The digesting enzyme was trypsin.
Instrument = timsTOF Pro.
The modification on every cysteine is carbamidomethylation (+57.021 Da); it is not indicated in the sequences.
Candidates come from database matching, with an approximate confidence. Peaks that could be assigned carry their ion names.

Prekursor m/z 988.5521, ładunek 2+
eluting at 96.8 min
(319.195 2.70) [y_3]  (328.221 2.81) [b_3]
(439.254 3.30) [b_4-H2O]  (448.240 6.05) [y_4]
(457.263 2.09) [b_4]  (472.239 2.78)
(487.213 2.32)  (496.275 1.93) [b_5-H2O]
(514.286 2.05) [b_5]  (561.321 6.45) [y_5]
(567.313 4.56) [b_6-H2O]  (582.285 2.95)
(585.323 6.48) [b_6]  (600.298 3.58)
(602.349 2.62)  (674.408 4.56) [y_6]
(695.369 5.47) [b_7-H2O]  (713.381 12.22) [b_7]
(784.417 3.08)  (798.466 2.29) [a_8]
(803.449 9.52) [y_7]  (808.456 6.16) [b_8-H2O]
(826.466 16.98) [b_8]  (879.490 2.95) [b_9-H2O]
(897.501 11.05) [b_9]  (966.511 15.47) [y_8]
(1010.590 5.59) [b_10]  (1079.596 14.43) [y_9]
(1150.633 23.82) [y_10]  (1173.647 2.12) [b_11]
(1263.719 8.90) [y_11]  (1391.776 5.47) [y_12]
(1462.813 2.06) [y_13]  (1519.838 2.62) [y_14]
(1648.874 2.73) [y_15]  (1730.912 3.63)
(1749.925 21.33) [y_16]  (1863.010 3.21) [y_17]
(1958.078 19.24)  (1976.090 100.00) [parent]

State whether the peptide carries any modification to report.
No, there is none to report.

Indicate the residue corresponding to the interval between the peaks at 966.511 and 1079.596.
The spacing comes out at 113.085. That corresponds to leucine or isoleucine (L/I), residue mass 113.084.

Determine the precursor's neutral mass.
M = (m/z − 1.00728) × 2 = 1975.090 Da.

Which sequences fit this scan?
ILTEGAQLALYEILEATK
Conf.: 99%